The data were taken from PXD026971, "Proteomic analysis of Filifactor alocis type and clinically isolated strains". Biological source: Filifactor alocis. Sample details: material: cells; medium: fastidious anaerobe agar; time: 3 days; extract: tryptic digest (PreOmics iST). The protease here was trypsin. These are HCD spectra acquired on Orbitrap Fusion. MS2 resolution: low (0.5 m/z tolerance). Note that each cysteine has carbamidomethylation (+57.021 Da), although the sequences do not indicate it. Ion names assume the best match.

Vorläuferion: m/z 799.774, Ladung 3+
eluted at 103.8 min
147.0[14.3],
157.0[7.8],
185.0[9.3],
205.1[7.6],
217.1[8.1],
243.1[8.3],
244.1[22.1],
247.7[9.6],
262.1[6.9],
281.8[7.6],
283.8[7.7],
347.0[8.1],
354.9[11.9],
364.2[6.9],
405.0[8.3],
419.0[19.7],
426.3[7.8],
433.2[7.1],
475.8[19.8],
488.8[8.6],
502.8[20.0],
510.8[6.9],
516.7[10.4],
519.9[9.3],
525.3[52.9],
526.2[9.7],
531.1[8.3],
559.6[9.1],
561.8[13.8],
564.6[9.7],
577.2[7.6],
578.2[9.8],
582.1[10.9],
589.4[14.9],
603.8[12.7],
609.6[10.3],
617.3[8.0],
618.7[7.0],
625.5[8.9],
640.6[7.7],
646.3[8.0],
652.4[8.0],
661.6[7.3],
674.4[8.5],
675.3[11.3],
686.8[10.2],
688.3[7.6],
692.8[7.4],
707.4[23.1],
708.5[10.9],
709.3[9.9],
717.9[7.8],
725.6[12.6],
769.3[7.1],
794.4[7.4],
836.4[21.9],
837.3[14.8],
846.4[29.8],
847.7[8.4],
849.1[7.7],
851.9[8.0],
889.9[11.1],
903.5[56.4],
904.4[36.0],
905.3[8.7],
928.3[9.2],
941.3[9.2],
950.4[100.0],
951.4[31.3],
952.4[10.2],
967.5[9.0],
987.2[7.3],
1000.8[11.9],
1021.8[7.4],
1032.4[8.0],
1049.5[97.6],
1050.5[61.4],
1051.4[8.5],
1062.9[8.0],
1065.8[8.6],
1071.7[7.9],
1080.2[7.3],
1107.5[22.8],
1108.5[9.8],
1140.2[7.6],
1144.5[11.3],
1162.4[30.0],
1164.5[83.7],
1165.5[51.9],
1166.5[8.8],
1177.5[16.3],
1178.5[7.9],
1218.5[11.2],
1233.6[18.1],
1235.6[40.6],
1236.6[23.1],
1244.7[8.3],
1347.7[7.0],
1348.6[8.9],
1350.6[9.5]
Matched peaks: b8 (950.4), b9 (1049.5), y12 (1164.5), y10 (1050.5), y9 (903.5), b9++ (525.3), y12 isotope (1165.5), y13 (1235.6), y9 isotope (904.4), b8 isotope (951.4), y8 (846.4), b6 (707.4), y13 isotope (1236.6), y11 (1107.5), b7 (836.4), b8++ (475.8), b11 (1233.6), b7 isotope (837.3), y1 (147.0), y14++ (675.3), b6 isotope (708.5), b5 (578.2), y11 isotope (1108.5), y19++ (967.5), y14 (1348.6), y10 isotope (1051.4), b13++ (674.4), y2-NH3 (243.1), b12++ (646.3), b11++ (617.3), y6 (688.3), b13 (1347.7), b3 (364.2)
Rank 1: HIITLEENVLAGGFGSAVSELLK
Confidence: firm
Modified residues: none
Elemental formula: C108H177N27O34
Theoretical neutral mass: 2396.2951 Da
Intensity explained: 58%
Order not fixed by the main ion series: H1-I3, S16-A17, V18-L22